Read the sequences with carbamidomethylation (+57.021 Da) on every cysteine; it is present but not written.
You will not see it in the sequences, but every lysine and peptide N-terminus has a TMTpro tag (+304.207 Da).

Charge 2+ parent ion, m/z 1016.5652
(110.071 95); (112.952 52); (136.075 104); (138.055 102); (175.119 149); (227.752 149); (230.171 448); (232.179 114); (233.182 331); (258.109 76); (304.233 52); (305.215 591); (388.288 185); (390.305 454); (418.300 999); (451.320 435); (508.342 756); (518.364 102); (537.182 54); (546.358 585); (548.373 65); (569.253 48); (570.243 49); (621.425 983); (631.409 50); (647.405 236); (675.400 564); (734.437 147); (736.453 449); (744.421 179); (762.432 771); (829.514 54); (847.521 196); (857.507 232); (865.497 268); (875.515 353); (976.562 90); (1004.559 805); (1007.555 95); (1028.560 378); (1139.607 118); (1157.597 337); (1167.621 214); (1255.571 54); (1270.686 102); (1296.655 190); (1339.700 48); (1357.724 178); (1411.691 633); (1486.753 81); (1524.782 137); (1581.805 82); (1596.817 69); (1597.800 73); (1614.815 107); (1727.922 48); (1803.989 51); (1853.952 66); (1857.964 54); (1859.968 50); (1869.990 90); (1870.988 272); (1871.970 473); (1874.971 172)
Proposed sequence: LQESIEYEDLGK - 99%
Mods: only the fixed ones; Molecular formula: C78[13C]14H148N16[15N]4O30; Precursor error: +6.7 ppm; Intensity explained: 78%; Backbone bonds with an ion: 11 of 11; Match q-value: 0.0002; Source protein: General transcription factor IIH subunit 1 (GTF2H1, P32780); Location: 354-365; Order taken from the database: none
Assignments: immonium Y (136.08), internal QE (258.11), intact tag (305.22), a(1) (390.31), b(1) (418.30), y(1) (451.32), y(2) (508.34), a(2) (518.36), internal EYED (537.18), b(2) (546.36), y(3) (621.43), a(3) (647.41), b(3) (675.40), a(4) (734.44), y(4) (736.45), b(4)-H2O (744.42), b(4) (762.43), a(5) (847.52), b(5)-H2O (857.51), y(5) (865.50), b(5) (875.52), a(6) (976.56), b(6) (1004.56), precursor-H2O^2 (1007.56), y(6) (1028.56), y(7) (1157.60), b(7) (1167.62), y(8) (1270.69), b(8) (1296.66), y(9)-H2O (1339.70), y(9) (1357.72), b(9) (1411.69), y(10) (1486.75), b(10) (1524.78), b(11) (1581.81), y(11)-H2O (1596.82), y(11)-NH3 (1597.80), y(11) (1614.82)

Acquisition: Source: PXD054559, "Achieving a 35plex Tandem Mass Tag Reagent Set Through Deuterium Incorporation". This sample is of Homo sapiens origin. The sample: material: cells. Digestion enzyme: trypsin. These are HCD spectra.